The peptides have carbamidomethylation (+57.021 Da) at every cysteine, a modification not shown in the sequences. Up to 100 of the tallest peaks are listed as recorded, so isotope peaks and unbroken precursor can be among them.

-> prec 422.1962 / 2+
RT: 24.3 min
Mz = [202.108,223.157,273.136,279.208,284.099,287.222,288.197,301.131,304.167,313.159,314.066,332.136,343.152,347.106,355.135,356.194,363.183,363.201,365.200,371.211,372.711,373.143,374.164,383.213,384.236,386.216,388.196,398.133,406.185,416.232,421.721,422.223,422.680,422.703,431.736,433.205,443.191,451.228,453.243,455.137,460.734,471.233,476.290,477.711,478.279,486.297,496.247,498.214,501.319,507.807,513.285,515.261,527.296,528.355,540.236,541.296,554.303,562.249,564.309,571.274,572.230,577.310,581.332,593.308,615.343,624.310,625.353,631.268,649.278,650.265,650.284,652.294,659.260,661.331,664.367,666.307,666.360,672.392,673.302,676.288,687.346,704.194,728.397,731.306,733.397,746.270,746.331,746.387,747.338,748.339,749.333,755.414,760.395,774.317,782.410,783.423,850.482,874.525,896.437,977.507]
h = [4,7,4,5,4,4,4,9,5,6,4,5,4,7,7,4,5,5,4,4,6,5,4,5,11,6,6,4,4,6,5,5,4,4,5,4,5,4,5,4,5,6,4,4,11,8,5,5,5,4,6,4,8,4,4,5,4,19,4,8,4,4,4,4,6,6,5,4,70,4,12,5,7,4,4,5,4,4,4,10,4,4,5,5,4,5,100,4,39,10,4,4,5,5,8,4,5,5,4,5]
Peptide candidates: {"PPSEEER": "confident, 98%"}
Formula: C34H54N10O15; Monoisotopic mass: 842.3770 Da; Precursor error: +1.0 ppm; Explained intensity: 37%; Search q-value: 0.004; Termini: one end was not made by the enzyme; Stretches of unproven order: E6-R7
Ions assigned:
304.17 → y2
433.21 → y3
540.24 → b5
562.25 → y4
631.27 → y5-H2O
649.28 → y5
650.28 → y5 M+1
746.33 → y6
747.34 → y6 M+1
748.34 → y6 M+2

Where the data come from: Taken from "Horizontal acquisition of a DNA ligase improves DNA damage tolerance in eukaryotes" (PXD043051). Biological source: Adineta vaga. Sample details: material: whole animal soluble protein extract. The proteins underwent trypsin digestion. Recorded on timsTOF Pro.